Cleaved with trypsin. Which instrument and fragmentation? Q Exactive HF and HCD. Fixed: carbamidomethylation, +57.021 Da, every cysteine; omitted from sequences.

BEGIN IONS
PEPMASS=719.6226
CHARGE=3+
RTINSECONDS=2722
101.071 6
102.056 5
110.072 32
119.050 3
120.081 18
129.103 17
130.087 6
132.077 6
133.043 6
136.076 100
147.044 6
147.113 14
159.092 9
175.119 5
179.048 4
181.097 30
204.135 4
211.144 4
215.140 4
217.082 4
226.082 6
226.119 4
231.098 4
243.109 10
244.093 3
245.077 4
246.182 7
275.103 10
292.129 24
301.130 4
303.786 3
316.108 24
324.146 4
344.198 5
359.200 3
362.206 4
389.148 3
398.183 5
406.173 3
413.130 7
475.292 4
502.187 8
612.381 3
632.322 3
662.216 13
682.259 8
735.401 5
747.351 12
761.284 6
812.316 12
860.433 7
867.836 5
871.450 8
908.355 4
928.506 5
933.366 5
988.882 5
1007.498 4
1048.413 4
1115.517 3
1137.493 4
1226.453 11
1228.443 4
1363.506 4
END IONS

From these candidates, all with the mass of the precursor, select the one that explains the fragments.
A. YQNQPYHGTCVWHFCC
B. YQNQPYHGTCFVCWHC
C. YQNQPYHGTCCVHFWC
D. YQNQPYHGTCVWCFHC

B fits best.

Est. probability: 99%
Annotated peaks:
| m/z | ion |
|---|---|
| 101.071 | immonium Q |
| 110.072 | immonium H |
| 120.081 | immonium F |
| 133.043 | immonium C(cam) |
| 136.076 | immonium Y |
| 159.092 | immonium W |
| 179.048 | y1 |
| 226.119 | QP internal |
| 243.109 | QN internal |
| 275.103 | b2-NH3 |
| 292.129 | b2 |
| 301.130 | YH internal |
| 316.108 | y2 |
| 324.146 | WH internal |
| 389.148 | b3-NH3 |
| 398.183 | PYH internal |
| 406.173 | b3 |
| 502.187 | y3 |
| 662.216 | y4 |
| 682.259 | y10 2+ |
| 761.284 | y5 |
| 812.316 | y12 2+ |
| 867.836 | y13-NH3 2+ |
| 908.355 | y6 |
| 933.366 | y14 2+ |
| 988.882 | y15-NH3 2+ |
| 1226.453 | y9 |
| 1363.506 | y10 |